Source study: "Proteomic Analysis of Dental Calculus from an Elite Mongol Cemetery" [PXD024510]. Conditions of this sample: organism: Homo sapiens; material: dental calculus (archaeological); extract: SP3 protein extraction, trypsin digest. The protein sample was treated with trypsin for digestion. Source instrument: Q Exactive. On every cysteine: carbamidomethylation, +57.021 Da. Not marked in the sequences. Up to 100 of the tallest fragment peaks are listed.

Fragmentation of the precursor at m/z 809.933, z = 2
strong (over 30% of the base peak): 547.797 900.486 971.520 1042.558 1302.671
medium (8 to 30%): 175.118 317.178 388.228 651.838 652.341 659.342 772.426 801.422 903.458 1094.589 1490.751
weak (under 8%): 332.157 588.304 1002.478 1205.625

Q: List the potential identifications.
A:
  KSTPYAAQLAAEAAAR, probability 0.99

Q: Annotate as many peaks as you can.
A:
y1: 175.118
b3: 317.178
int(PYA): 332.157
y4: 388.228
y6: 588.304
b13 2+: 651.838
b13 2+ iso1: 652.341
y7: 659.342
y8: 772.426
y9: 900.486
y10: 971.520
y11: 1042.558
y12: 1205.625
b13: 1302.671
y15: 1490.751

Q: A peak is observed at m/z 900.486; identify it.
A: The peak at m/z 900.486 is y9: the last 9 residues (QLAAEAAAR), charge 1+.

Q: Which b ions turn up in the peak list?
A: b3 and b13.

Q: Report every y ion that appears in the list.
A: y1, y4, y6, y7, y8, y9, y10, y11, y12 and y15.